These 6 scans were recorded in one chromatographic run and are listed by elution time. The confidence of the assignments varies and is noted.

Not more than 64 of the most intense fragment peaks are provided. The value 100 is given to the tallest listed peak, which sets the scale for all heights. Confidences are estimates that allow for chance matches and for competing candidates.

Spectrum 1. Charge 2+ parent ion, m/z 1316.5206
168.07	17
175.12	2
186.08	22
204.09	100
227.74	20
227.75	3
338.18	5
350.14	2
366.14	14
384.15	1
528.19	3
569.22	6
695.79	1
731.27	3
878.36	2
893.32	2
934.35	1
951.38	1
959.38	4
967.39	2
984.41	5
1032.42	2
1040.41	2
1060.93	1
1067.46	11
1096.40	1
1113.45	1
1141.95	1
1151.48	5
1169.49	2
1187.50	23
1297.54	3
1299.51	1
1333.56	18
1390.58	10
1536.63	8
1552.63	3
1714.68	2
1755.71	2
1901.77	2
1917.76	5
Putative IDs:
  N[Glycan:HexNAc5Hex3Fuc1]ASNMEYR [probable]
Mass error: +0.1 ppm | Order not fixed by the main ion series: N1-E6
Interpreted peaks:
168.07 → HexNAc-2H2O
175.12 → y1
186.08 → HexNAc-H2O
204.09 → HexNAc
338.18 → y2
366.14 → HexHexNAc
528.19 → Hex2HexNAc
695.79 → Y2^2+
984.41 → Y0
1187.50 → Y1
1333.56 → Y1+Fuc
1390.58 → Y2
1536.63 → Y2+Fuc
1552.63 → Y3
1714.68 → Y4

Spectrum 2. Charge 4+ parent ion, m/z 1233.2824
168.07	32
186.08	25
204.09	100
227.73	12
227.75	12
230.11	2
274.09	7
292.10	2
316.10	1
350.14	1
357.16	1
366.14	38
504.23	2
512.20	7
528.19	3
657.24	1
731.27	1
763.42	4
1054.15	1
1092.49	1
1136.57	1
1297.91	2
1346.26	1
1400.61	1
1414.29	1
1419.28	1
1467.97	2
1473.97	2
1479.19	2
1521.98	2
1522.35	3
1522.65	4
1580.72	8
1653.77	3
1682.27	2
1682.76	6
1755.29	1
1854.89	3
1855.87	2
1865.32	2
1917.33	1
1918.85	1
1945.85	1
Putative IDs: no reliable match

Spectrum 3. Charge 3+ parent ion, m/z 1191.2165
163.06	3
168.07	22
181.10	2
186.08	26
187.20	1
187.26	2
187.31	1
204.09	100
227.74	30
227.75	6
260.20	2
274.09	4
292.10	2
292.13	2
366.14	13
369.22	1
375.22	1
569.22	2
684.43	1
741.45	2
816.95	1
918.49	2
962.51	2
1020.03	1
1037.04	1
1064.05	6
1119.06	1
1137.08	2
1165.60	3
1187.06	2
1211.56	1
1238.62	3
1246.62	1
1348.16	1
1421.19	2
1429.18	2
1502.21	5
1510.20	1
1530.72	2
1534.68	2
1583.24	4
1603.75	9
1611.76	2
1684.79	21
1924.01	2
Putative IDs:
  YQPINSTHELGPLVDLK plus an N-glycan near 1648 Da; its composition is open [probable]
Interpreted peaks:
168.07 → HexNAc-2H2O
186.08 → HexNAc-H2O
204.09 → HexNAc
260.20 → y2
292.13 → b2
366.14 → HexHexNAc
375.22 → y3
684.43 → y6
741.45 → y7
816.95 → y15^2+
962.51 → Y0^2+
1064.05 → Y1^2+
1137.08 → Y1+Fuc^2+
1165.60 → Y2^2+
1238.62 → Y2+Fuc^2+
1246.62 → Y3^2+
1924.01 → Y0

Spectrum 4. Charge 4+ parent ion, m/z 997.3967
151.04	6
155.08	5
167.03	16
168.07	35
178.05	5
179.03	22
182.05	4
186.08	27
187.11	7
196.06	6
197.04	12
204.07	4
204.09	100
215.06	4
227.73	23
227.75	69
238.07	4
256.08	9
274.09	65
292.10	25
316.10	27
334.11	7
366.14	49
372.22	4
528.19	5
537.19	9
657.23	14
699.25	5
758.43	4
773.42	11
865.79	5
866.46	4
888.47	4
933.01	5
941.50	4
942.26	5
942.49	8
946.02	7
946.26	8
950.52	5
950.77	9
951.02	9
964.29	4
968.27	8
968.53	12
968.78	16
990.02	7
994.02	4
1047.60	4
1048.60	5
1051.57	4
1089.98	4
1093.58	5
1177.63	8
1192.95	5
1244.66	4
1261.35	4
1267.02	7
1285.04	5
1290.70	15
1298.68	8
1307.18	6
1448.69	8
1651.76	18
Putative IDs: unknown

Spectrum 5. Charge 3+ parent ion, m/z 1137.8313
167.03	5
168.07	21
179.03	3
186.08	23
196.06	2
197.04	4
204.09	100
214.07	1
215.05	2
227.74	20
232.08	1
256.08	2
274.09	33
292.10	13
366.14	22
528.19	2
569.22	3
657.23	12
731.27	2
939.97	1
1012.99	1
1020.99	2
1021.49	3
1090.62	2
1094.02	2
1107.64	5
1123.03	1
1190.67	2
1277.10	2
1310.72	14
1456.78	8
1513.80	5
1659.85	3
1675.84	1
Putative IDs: unknown

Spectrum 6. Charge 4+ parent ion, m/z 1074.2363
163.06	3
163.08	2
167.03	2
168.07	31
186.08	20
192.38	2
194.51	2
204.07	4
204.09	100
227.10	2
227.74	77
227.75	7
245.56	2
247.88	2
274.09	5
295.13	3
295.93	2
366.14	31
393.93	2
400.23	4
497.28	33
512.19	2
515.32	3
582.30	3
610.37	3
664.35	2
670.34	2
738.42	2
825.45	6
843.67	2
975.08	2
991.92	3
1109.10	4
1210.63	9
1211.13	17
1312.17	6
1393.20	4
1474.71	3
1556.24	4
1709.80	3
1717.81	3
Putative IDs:
  IGPGEPLELLC[Carbamidomethyl]NVSGALPPAGR, glycosylated (about 2077 Da of glycan, composition uncertain) [probable]
Interpreted peaks:
168.07 → HexNAc-2H2O
186.08 → HexNAc-H2O
204.09 → HexNAc
227.10 → EP internal
366.14 → HexHexNAc
400.23 → y4
497.28 → y5
512.19 → HexHexNAcFuc
610.37 → y6
738.42 → y8
825.45 → y9
1109.10 → Y0^2+
1210.63 → Y1^2+
1211.13 → Y1^2+ 13C
1312.17 → Y2^2+
1393.20 → Y3^2+

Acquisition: Protein digestion was performed with trypsin. Fragmentation method: HCD.